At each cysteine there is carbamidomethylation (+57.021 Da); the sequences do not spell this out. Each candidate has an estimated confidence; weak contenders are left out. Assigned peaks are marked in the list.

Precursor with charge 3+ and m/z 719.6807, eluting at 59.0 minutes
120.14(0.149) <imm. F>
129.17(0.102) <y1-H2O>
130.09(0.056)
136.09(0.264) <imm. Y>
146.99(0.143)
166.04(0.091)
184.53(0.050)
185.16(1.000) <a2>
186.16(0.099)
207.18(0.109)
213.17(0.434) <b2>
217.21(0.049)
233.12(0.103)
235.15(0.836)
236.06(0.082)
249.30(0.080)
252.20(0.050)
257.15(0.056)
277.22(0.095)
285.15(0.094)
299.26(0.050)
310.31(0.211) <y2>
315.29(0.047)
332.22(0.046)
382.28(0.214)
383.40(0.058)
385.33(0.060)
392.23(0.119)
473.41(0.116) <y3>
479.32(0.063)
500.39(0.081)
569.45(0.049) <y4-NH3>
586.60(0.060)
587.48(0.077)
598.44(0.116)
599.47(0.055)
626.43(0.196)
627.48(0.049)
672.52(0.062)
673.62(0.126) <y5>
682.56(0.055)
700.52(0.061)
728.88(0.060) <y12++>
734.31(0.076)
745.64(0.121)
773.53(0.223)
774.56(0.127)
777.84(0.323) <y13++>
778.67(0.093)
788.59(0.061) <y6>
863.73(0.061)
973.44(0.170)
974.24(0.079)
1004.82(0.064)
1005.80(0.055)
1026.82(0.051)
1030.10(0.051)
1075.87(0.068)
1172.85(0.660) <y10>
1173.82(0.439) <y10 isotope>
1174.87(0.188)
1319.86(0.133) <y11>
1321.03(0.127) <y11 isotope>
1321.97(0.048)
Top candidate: VLFEDPHFPATDDSLYYK - 0.99
Mods: none
Chemical formula: C102H141N21O31
Matched intensity: 46%
Cleavages seen: 9 of 17
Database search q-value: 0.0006
Measured neutral mass: 2156.020 Da
Residues whose order the peaks leave open: V1-L2, F3-D5, P9-D12, S14-L15, Y17-K18

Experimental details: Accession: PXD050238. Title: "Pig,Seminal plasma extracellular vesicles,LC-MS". Sample from Sus scrofa domesticus. Recorded for this sample: strain: Yorkshire; material: seminal plasma extracellular vesicles; extract: ultracentrifugation-isolated vesicles, urea lysis, FASP trypsin digest. Proteolytic enzyme: trypsin. MS instrument: Orbitrap Fusion | fragmentation: HCD. Fragment tolerance: 0.5 m/z.